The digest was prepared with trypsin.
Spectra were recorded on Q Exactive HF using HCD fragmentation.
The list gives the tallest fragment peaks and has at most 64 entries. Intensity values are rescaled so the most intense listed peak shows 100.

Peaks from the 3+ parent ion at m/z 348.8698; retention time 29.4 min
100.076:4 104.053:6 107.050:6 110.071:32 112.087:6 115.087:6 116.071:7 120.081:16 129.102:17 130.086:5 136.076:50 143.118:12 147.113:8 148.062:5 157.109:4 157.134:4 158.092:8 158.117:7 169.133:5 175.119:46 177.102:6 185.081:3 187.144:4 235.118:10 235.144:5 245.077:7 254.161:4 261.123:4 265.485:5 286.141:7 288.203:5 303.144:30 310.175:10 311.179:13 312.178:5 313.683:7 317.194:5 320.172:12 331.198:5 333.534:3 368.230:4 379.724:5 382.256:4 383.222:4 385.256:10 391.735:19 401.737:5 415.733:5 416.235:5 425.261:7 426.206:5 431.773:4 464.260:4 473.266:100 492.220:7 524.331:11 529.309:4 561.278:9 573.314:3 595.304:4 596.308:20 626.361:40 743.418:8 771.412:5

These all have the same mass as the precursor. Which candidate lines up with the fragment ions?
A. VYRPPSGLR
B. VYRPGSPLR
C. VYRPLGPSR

VYRPGSPLR, labeled B.

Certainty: 99%
What each peak is: R-17 immonium = 112.087, Y immonium = 136.076, y(1)-18 = 157.109, y(1)-17 = 158.092, y(1) = 175.119, a(2) = 235.144, RP internal = 254.161, y(2) = 288.203, y(6)^2 = 313.683, YR internal = 320.172, y(3)-17 = 368.230, y(7)-17^2 = 383.222, y(3) = 385.256, y(7)^2 = 391.735, y(8)-18^2 = 464.260, y(8)^2 = 473.266, y(5) = 529.309, b(5) = 573.314, y(6) = 626.361